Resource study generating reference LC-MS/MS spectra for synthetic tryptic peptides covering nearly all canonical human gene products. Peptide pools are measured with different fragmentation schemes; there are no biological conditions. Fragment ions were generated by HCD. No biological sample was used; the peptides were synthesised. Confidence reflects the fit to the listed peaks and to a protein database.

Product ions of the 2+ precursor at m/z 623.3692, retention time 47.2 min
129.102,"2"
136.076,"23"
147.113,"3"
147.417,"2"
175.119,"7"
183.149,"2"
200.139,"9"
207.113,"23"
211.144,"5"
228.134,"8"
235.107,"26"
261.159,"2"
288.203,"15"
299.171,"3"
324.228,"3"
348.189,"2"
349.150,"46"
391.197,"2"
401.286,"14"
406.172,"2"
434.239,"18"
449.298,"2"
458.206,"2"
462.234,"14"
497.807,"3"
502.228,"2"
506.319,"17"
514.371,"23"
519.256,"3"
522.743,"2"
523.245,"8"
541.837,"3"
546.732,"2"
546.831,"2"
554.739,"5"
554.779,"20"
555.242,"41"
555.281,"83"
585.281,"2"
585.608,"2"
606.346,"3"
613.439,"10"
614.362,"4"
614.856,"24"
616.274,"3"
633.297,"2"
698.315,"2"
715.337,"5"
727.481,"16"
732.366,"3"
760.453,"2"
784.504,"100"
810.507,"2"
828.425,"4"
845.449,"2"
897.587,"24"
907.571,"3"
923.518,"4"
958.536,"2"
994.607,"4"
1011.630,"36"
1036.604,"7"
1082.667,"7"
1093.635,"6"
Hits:
1. YANLGNVLILR, high
PTMs: none
Chemical formula: C57H96N16O15
Monoisotopic mass: 1244.7241 Da
Explained intensity: 69%
Bonds covered: 10 of 10
Stretches of unproven order: none
Interpreted peaks: 175.119 [y1] | 288.203 [y2] | 401.286 [y3] | 514.371 [y4] | 613.439 [y5] | 727.481 [y6] | 784.504 [y7] | 897.587 [y8] | 449.298 [y8++] | 1011.630 [y9] | 506.319 [y9++] | 1082.667 [y10] | 541.837 [y10++] | 235.107 [b2] | 349.150 [b3] | 462.234 [b4] | 519.256 [b5] | 633.297 [b6] | 732.366 [b7] | 845.449 [b8] | 958.536 [b9] | 994.607 [y9-NH3] | 497.807 [y9-NH3++] | 502.228 [b5-NH3] | 616.274 [b6-NH3] | 715.337 [b7-NH3] | 828.425 [b8-NH3] | 207.113 [a2] | 434.239 [a4] | 614.362 [prec-H2O++] | 614.856 [prec-NH3++] | 200.139 [int. NL-CO] | 228.134 [int. NL] | 299.171 [int. ANL] | 136.076 [imm(Y)]